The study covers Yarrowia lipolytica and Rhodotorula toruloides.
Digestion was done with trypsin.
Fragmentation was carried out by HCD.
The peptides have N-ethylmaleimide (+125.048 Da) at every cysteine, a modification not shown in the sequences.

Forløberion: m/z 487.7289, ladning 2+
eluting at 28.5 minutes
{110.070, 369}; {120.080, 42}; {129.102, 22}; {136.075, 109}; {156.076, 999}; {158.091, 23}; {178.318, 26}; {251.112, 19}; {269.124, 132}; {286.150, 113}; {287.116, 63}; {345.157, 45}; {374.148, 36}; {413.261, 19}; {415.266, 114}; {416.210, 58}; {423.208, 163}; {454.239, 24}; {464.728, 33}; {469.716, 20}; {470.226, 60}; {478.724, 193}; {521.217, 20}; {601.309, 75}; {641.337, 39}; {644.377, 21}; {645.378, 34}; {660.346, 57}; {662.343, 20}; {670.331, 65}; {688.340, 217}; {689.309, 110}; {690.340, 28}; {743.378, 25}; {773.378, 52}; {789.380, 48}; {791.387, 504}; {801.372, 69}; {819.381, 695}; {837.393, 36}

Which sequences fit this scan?
ERPAFSMH
Est. probability: 0.99

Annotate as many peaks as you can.
156.076 → y1
819.381 → b7
791.387 → a7
110.070 → immonium H
688.340 → b6
478.724 → prec-H2O++
423.208 → y7++
269.124 → b2-NH3
286.150 → b2
689.309 → y6
601.309 → b5
801.372 → b7-H2O
670.331 → b6-H2O
287.116 → y2
660.346 → a6
345.157 → y6++
120.080 → immonium F
374.148 → y3
454.239 → b4
521.217 → y4